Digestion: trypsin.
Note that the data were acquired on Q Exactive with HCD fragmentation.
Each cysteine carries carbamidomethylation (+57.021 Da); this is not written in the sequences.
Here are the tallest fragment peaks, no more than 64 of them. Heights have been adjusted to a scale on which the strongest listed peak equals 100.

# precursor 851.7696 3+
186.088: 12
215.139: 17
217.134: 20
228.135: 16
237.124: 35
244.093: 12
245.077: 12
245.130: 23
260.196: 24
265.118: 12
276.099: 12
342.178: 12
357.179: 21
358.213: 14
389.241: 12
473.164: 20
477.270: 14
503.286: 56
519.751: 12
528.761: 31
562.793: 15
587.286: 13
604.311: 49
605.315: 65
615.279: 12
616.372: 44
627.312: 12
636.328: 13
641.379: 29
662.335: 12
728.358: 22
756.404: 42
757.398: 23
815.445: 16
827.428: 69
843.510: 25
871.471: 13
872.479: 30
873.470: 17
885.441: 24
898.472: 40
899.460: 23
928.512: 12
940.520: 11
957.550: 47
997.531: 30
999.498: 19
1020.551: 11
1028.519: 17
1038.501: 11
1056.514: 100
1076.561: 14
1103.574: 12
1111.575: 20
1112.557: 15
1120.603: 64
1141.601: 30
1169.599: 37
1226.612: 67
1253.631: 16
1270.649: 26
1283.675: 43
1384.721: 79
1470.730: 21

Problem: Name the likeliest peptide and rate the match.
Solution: {"GRLTGGVDENGITYYNNLINELK": "99%"}

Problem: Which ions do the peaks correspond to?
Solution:
215.14,int(LT)
228.14,int(NL)
237.12,int(TY-CO)
244.09,int(EN)
245.08,int(DE)
260.20,y2
265.12,int(TY)
342.18,int(NNL)
357.18,int(INE)
389.24,y3
503.29,y4
519.75,b11-H2O++
528.76,b11++
616.37,y5
627.31,b13-NH3++
641.38,b7
756.40,b8
843.51,y7
885.44,b9
899.46,y15++
940.52,y8-NH3
957.55,y8
999.50,b10
1028.52,a11
1038.50,b11-H2O
1056.51,b11
1103.57,y9-NH3
1120.60,y9
1141.60,a12
1169.60,b12
1253.63,b13-NH3
1270.65,b13
1283.68,y10
1384.72,y11

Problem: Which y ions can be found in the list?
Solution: y2, y3, y4, y5, y7, y8, y9, y10, y11 and y15.

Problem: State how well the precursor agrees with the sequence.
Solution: Calculated m/z 851.7696 implies an error of 0.0 ppm.